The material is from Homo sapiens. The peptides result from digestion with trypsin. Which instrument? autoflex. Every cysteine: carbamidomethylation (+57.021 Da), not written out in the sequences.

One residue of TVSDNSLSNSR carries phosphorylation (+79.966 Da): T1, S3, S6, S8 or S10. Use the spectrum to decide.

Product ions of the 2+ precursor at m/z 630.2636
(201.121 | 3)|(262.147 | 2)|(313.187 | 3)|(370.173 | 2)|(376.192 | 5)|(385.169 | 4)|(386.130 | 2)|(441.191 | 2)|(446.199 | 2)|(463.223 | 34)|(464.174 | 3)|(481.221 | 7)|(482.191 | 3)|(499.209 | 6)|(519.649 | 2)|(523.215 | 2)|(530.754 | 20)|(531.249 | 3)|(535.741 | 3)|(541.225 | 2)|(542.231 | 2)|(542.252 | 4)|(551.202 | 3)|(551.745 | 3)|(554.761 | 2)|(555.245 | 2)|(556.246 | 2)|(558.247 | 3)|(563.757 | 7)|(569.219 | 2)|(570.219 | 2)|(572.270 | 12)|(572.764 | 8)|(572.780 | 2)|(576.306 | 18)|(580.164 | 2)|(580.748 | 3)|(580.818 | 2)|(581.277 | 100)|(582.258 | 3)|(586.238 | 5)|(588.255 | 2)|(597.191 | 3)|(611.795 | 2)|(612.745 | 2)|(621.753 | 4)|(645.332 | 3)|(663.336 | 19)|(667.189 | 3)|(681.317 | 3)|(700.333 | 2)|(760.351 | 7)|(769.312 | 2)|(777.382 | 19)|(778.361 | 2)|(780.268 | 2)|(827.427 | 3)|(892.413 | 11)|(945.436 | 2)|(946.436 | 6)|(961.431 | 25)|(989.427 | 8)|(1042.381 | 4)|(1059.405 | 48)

TVS[Phospho]DNSLSNSR, modified at S3. Ion evidence (b2 at 201.121 and y9 at 1059.405) fits S3, not T1. Placement on S3 fits y6 at 663.336, y7 at 777.382 and y8 at 892.413; placement on S6 does not. ion(s): y4 at 463.223, y6 at 663.336 and y7 at 777.382 | fits: S3 | does not fit: S8.

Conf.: 99%
Peak assignments: {"201.12": "b2", "262.15": "y2", "376.19": "y3", "385.17": "b4-H3PO4", "446.20": "y4-NH3", "463.22": "y4", "481.22": "y9-H3PO4 2+", "499.21": "b5-H3PO4", "530.75": "y10-H3PO4 2+", "576.31": "y5", "580.16": "b5-NH3", "581.28": "precursor-H3PO4 2+", "586.24": "b6-H3PO4", "597.19": "b5", "621.75": "precursor-NH3 2+", "645.33": "y6-H2O", "663.34": "y6", "667.19": "b6-NH3", "760.35": "y7-NH3", "777.38": "y7", "780.27": "b7-NH3", "892.41": "y8", "961.43": "y9-H3PO4", "1042.38": "y9-NH3", "1059.41": "y9"}